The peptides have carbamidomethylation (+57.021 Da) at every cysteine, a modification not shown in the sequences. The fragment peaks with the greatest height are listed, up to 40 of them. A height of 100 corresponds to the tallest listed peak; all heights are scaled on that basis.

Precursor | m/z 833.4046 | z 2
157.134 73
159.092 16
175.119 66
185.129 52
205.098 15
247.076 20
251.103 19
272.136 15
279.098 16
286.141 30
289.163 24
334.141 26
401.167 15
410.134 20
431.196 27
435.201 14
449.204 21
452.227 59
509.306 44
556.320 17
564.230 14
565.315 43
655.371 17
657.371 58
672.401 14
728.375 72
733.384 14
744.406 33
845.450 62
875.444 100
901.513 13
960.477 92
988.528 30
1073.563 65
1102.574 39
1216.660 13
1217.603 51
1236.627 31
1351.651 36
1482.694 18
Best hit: [Acetyl]-YDKDNLFYIYNR - moderate or YDK[Acetyl]DNLFYIYNR - very low
Same sequence; the site is what is uncertain.
Peak identities for the leading candidate:
157.134 73 ?
159.092 16 ?
175.119 66 y1
185.129 52 ?
205.098 15 ?
247.076 20 ?
251.103 19 ?
272.136 15 y2-NH3
279.098 16 ?
286.141 30 ?
289.163 24 y2
334.141 26 ?
401.167 15 ?
410.134 20 ?
431.196 27 b3-H2O
435.201 14 y3-NH3
449.204 21 b3
452.227 59 y3
509.306 44 ?
556.320 17 ?
564.230 14 b4
565.315 43 y4
655.371 17 ?
657.371 58 ?
672.401 14 ?
728.375 72 y5
733.384 14 ?
744.406 33 ?
845.450 62 ?
875.444 100 y6
901.513 13 ?
960.477 92 ?
988.528 30 y7
1073.563 65 ?
1102.574 39 y8
1216.660 13 ?
1217.603 51 y9
1236.627 31 ?
1351.651 36 ?
1482.694 18 ?

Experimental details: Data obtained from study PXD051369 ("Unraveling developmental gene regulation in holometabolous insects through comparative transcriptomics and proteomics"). Sample: Bombyx mori. Conditions of this sample: material: whole animal; time: pupa, day 3 post-pupation; stage: pupa. Peptides were generated by digestion with trypsin. Fragment spectra were generated by HCD and measured on Orbitrap Exploris 480.